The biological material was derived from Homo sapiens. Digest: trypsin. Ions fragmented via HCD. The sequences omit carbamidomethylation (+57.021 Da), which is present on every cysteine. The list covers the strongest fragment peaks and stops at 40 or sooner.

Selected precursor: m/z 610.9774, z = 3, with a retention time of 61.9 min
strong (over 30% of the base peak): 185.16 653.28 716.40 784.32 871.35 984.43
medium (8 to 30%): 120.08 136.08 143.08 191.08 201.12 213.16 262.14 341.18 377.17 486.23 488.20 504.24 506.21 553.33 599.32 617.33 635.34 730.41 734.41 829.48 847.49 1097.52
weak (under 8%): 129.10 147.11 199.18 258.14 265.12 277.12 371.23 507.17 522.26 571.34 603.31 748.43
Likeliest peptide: VISAVTYIISMFEDDK
Assignment confidence: very high, 99%
PTMs: none
Formula: C83H131N17O27S
Error: -0.9 ppm
Intensity explained: 81%
Bonds covered: 12 of 15
Protein match: Glutamyl aminopeptidase (ENPEP, Q07075)
Species: Homo sapiens
Observed mass: 1829.910 Da
Order not shown by the fragments: V1-I2, S3-A4, V5-T6
Identified fragments:
120.08: imm F
129.10: y1-H2O
136.08: imm Y
147.11: y1
185.16: a2
201.12: int. IS
213.16: b2
258.14: int. SAV
262.14: y2
265.12: int. TY
277.12: int. FE
371.23: b4
377.17: y3
488.20: y4-H2O
506.21: y4
507.17: int. FEDD
553.33: b6-H2O
571.34: b6
653.28: y5
716.40: b7-H2O
734.41: b7
784.32: y6
829.48: b8-H2O
847.49: b8
871.35: y7
984.43: y8
1097.52: y9